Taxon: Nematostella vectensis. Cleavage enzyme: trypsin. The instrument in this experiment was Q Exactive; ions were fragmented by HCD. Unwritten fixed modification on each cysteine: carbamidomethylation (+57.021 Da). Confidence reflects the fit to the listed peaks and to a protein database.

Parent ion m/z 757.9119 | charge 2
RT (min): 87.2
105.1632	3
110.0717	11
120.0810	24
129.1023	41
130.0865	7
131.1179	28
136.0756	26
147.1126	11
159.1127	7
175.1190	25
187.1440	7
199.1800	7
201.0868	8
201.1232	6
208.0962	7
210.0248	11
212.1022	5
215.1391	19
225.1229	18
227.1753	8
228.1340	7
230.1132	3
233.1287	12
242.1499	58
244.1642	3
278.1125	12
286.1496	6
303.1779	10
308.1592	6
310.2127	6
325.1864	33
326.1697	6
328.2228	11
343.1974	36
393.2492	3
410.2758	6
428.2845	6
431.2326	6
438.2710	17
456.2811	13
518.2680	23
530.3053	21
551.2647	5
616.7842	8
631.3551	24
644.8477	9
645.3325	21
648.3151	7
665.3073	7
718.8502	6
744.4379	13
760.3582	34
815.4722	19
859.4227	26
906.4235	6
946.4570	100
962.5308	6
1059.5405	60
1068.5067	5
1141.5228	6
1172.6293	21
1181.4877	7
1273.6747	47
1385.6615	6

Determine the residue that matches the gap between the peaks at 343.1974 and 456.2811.
The step is 113.0837; leucine or isoleucine (L/I) has residue mass 113.0841 and matches it.

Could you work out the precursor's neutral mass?
1513.809 Da, which is the difference m/z − 1.00728 multiplied by 2.

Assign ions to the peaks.
175.1190 is y1 +R; 303.1779 is y2 +Q; 530.3053 is y4 +NI; 645.3325 is y5 +D; 760.3582 is y6 +D; 859.4227 is y7 +V; 946.4570 is y8 +S; 1059.5405 is y9 +L; 1172.6293 is y10 +L; 1273.6747 is y11 +T; 242.1499 is b2 +LQ; 343.1974 is b3 +T; 456.2811 is b4 +L; 286.1496 is y2-NH3; 225.1229 is b2-NH3; 325.1864 is b3-H2O; 326.1697 is b3-NH3; 438.2710 is b4-H2O; 428.2845 is a4; 187.1440 is internal TL-CO; 199.1800 is internal LL-CO; 201.1232 is internal LS; 212.1022 is internal QT-H2O; 215.1391 is internal TL; 227.1753 is internal LL; 228.1340 is internal NI; 230.1132 is internal QT; 310.2127 is internal TLL-H2O; 328.2228 is internal TLL

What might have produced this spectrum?
LQTLLSVDDNIQR, 0.99

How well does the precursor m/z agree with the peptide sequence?
The m/z should be 757.9123 in theory, so the error is -0.5 ppm.

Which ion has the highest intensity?
Assignment for m/z 946.4570: y8, i.e. the last 8 residues (SVDDNIQR), charge 1+.

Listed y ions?
y1, y2, y4, y5, y6, y7, y8, y9, y10 and y11.